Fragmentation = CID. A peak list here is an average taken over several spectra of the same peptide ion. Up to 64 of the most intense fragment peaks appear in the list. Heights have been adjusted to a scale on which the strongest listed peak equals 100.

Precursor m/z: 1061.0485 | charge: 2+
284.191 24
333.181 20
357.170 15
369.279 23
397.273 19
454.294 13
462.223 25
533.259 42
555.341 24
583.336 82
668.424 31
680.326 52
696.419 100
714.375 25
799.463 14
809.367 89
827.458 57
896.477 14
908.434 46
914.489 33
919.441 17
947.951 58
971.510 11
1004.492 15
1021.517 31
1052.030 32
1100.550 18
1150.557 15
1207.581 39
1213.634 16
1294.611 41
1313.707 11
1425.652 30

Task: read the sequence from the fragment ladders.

Neutral precursor mass: 2120.082 Da, from m/z 1061.0485 at charge 2+.

y ladder, starting at 19.018 for water plus a proton, read from the C-terminus:
y ion 333.181: +314.163 = a gap that may be K + W (this step gives no order)
y ion 462.223: +129.042 = E
y ion 533.259: +71.036 = A
y ion 680.326: +147.067 = F
y ion 809.367: +129.041 = E
y ion 908.434: +99.067 = V
y ion 1021.517: +113.083 = L/I
y ion 1150.557: +129.040 = E
y ion 1207.581: +57.024 = G
y ion 1294.611: +87.030 = S
y ion 1425.652: +131.041 = M
Delta (MH+ - last y): 695.44 = residues left unassigned

b ladder, read from the N-terminal end, beginning with a proton (1.007):
b ion 284.191: +283.184 = residues left unassigned
b ion 397.273: +113.082 = L/I
b ion 454.294: +57.021 = G
b ion 583.336: +129.042 = E
b ion 696.419: +113.083 = L/I
b ion 827.458: +131.039 = M
b ion 914.489: +87.031 = S
b ion 971.510: +57.021 = G
b ion 1100.550: +129.040 = E
b ion 1213.634: +113.084 = L/I

These steps get as far as {283.184}LGELMSGELVEFAE{314.163}, leaving the gaps open. Any L could be I.

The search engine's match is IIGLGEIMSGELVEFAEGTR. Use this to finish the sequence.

Gap 283.184 -> IIG (283.190)
Gap 314.163 -> GTR (314.170)
Peptide mass: 2120.082 Da (calculated).

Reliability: 99%
Ions assigned: 284.191 b3, 333.181 y3, 357.170 int(GLGE), 369.279 a4, 397.273 b4, 454.294 b5, 462.223 y4, 533.259 y5, 555.341 a6, 583.336 b6, 668.424 a7, 680.326 y6, 696.419 b7, 799.463 a8, 809.367 y7, 827.458 b8, 896.477 b9-H2O, 908.434 y8, 914.489 b9, 919.441 y17^2, 947.951 y18^2, 971.510 b10, 1004.492 y19^2, 1021.517 y9, 1052.030 p-H2O^2, 1100.550 b11, 1150.557 y10, 1207.581 y11, 1213.634 b12, 1294.611 y12, 1425.652 y13